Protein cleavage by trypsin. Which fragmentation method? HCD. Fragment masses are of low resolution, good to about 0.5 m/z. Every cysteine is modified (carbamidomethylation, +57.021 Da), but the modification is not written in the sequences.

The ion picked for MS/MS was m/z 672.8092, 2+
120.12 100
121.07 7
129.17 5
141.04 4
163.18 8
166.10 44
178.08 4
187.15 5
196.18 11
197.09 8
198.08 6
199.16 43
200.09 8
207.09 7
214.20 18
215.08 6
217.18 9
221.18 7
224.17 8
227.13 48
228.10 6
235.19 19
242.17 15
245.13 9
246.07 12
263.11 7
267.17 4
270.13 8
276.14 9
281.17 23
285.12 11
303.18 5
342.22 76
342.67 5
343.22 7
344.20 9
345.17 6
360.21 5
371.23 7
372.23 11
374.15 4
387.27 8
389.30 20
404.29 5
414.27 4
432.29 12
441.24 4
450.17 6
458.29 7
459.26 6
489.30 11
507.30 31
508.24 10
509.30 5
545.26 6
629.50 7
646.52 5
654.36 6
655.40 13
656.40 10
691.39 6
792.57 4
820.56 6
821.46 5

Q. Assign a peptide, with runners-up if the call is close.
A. QLFSGGTFPEDF
P(correct): 0.99
Could also be: -

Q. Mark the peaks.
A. imm. F (120.12), y1 (166.10), y4 (507.30), y2 (281.17), b3 (389.30), a2 (214.20), b2 (242.17), y4-H2O (489.30), b3-NH3 (372.23), y4 isotope (508.24), b2-H2O (224.17), y2-H2O (263.11), b4-H2O (458.29), b3-H2O (371.23), b7 (691.39), y5 (654.36)

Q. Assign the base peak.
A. m/z 120.12 corresponds to imm. F, i.e. the immonium ion of phenylalanine.

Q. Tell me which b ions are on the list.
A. b2, b3 and b7.

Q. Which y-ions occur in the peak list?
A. y1, y2, y4 and y5.